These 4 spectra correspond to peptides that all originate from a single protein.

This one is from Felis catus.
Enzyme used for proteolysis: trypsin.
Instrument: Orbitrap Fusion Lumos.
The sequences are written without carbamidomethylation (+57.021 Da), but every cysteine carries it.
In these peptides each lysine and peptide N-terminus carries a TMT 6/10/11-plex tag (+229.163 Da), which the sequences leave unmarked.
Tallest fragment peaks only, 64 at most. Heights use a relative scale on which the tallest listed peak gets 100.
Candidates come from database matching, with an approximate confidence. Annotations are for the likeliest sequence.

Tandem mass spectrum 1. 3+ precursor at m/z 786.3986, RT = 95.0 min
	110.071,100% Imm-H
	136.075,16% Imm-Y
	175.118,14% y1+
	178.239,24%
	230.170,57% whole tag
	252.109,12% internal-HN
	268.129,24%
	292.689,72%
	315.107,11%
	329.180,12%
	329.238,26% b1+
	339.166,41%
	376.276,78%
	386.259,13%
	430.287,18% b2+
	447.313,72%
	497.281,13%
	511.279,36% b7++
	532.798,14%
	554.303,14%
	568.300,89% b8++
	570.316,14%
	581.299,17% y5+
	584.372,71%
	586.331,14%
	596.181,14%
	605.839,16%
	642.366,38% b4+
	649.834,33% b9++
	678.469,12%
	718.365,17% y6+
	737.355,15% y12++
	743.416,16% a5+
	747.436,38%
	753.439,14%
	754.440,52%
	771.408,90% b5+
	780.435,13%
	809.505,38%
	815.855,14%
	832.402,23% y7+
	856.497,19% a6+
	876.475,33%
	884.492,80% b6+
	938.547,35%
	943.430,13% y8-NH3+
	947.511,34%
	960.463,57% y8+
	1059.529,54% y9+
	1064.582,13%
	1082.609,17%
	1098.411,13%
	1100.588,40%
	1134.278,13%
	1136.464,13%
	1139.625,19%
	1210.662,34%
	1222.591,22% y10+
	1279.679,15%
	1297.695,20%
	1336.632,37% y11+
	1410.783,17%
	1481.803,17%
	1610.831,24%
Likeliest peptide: VTPDELHNYVQNHFTSAR, firm

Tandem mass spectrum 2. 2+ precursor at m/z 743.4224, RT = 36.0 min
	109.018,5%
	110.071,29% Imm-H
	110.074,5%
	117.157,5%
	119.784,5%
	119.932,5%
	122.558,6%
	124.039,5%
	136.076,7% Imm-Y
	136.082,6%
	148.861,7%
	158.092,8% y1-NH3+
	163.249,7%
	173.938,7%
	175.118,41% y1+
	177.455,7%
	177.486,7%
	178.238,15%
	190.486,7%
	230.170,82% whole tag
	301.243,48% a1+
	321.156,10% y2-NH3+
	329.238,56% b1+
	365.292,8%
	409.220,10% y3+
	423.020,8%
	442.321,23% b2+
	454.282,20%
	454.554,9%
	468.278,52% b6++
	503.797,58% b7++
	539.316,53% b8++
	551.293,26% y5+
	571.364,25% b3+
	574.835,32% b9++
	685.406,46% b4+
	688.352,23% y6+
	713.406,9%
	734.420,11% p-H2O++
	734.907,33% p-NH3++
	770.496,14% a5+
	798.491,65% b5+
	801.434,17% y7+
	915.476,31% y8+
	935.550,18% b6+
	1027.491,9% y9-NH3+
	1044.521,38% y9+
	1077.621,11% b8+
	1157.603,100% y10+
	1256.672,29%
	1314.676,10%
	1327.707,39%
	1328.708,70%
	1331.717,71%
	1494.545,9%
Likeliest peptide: VIENLHAAAYR, firm

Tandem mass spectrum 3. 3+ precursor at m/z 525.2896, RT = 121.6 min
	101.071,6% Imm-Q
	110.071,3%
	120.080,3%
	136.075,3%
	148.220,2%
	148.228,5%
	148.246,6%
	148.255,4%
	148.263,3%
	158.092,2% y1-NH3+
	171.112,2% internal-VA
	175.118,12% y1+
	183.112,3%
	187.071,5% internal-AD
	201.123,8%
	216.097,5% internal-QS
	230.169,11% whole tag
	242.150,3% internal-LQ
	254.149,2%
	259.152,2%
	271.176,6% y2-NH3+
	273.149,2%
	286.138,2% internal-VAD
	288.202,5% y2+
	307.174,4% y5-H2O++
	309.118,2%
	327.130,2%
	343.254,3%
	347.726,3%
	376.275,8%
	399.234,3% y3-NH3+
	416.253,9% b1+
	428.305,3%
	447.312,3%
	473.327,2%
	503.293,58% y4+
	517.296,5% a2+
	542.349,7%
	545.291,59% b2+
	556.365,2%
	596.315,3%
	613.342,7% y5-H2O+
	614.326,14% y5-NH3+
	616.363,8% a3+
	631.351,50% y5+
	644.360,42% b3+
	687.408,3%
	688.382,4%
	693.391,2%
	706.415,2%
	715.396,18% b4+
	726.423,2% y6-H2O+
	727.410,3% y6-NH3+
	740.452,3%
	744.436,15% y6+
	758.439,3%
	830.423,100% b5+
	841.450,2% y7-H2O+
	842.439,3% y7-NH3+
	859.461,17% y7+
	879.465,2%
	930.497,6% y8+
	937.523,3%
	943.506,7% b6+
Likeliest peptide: WEVADLQSQLR, firm

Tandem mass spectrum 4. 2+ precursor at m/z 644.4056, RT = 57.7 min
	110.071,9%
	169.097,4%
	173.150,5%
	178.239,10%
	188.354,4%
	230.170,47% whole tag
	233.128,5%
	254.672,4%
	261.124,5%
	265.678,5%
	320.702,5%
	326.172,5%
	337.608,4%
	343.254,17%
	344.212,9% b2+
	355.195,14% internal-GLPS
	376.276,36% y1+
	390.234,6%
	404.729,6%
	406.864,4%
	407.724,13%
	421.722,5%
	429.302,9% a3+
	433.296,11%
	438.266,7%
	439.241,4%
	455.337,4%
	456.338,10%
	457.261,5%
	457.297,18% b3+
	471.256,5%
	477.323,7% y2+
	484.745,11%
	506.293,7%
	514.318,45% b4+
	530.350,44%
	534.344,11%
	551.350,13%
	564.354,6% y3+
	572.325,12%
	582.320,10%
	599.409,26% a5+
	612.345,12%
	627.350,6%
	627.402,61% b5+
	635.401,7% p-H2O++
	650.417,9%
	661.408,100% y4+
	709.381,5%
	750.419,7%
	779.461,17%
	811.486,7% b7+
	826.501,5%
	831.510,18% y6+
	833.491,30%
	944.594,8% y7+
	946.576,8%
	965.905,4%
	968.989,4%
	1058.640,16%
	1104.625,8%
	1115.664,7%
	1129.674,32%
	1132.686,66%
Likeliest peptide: GGLGLPSTK, firm

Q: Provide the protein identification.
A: Ubiquinol-cytochrome c reductase core protein 2 (UQCRC2, A0ABI7YQ76).

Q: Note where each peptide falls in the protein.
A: WEVADLQSQLR (149-159), VIENLHAAAYR (173-183), VTPDELHNYVQNHFTSAR (200-217), GGLGLPSTK (242-250).

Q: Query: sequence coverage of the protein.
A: Coverage by residue: 49 of 453 (11%).